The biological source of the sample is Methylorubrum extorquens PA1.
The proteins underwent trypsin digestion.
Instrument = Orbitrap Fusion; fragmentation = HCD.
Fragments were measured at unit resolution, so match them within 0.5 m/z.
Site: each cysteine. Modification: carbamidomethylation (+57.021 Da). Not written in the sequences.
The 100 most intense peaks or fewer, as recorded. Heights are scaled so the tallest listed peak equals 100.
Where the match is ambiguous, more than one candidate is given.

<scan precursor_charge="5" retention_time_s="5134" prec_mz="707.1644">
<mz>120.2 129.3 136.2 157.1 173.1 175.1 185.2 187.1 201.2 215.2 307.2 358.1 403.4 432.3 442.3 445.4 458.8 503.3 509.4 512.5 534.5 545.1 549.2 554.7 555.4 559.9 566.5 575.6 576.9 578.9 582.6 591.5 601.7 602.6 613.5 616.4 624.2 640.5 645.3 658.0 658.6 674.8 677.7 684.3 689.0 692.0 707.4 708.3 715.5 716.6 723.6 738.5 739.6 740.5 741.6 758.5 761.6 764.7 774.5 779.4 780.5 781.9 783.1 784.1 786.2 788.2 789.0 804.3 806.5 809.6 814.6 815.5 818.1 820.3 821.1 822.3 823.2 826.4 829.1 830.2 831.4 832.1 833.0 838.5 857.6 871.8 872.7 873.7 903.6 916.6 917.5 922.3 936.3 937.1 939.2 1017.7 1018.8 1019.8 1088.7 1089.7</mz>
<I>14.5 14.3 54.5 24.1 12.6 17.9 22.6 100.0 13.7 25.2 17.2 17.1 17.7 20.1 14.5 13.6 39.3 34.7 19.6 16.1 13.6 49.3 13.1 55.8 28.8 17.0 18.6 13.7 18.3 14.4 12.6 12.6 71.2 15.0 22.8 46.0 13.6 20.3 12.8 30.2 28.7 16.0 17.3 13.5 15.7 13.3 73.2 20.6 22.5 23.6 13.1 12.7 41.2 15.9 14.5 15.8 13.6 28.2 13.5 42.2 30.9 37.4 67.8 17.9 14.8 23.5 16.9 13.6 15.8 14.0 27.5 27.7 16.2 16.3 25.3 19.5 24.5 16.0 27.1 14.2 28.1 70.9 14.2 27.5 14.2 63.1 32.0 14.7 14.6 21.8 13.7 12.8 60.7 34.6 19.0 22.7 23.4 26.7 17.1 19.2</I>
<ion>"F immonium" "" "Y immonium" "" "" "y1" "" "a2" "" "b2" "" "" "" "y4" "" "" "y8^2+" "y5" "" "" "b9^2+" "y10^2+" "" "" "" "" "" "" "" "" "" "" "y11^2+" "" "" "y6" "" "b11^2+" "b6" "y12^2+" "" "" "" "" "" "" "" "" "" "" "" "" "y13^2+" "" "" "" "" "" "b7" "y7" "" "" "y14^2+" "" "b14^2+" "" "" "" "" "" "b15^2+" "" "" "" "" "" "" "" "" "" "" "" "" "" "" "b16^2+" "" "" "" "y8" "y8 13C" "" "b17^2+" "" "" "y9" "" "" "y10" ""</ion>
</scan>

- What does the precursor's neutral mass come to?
  By the relation M = (m/z − 1.00728) × 5, M is 3530.786 Da.

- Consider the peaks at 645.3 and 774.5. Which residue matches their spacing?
  The difference is 129.2, which corresponds to glutamate (E), residue mass 129.0.

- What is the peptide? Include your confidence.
  TISDLDEHRLVSFGGNEPSYLLATHYLASIGR
Chance of being right: 99%

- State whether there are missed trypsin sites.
  Cleavage was missed after R9, for a total of 1.

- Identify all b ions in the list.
  b2, b6, b7, b9, b11, b14, b15, b16 and b17.